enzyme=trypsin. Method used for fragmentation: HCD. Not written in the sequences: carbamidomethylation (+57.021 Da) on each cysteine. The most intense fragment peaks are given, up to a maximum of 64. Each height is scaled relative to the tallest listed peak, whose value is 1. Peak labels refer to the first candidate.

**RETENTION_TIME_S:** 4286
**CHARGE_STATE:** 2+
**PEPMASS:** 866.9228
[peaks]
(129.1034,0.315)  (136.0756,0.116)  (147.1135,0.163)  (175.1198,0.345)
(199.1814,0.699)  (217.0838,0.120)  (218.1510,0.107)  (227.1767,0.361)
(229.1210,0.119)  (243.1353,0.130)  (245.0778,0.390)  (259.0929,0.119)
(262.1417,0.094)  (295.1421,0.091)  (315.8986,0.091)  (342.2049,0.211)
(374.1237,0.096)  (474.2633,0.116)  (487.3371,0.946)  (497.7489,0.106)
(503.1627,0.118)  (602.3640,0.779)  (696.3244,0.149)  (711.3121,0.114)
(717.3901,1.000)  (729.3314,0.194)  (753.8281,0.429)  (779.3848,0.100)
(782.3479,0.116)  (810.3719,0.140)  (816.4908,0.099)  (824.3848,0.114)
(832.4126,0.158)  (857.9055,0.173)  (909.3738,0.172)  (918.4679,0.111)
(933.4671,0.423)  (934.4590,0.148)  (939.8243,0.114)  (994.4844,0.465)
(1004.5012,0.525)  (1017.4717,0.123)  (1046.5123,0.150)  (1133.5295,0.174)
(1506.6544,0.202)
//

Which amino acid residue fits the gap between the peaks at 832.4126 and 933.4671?
Measured gap 101.0545 versus residue mass 101.0477: a match to threonine (T).

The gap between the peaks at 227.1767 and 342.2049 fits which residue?
Gap: 115.0282 | Match: aspartate (D) | Residue mass: 115.0269

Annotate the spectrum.
m/z 129.1034: y1-H2O
m/z 147.1135: y1
m/z 199.1814: a2
m/z 217.0838: internal-TD
m/z 218.1510: y2
m/z 227.1767: b2
m/z 229.1210: internal-LD
m/z 245.0778: internal-DE
m/z 259.0929: internal-EE
m/z 342.2049: b3
m/z 487.3371: y4
m/z 503.1627: internal-DEEE
m/z 602.3640: y5
m/z 696.3244: y12^2
m/z 711.3121: b6-H2O
m/z 717.3901: y6
m/z 729.3314: b6
m/z 753.8281: y13^2
m/z 782.3479: b7-H2O
m/z 810.3719: y14^2
m/z 832.4126: y7
m/z 857.9055: precursor-H2O^2
m/z 933.4671: y8
m/z 1004.5012: y9
m/z 1133.5295: y10
m/z 1506.6544: y13

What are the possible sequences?
LLDEEEATDN[Deamidated]DLRAK
ID confidence: 99%

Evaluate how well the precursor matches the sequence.
Computed m/z 866.9154, giving +8.5 ppm error.

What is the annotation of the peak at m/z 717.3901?
The peak at m/z 717.3901 is assigned to y6, which represents the last 6 residues (NDLRAK), charge 1+.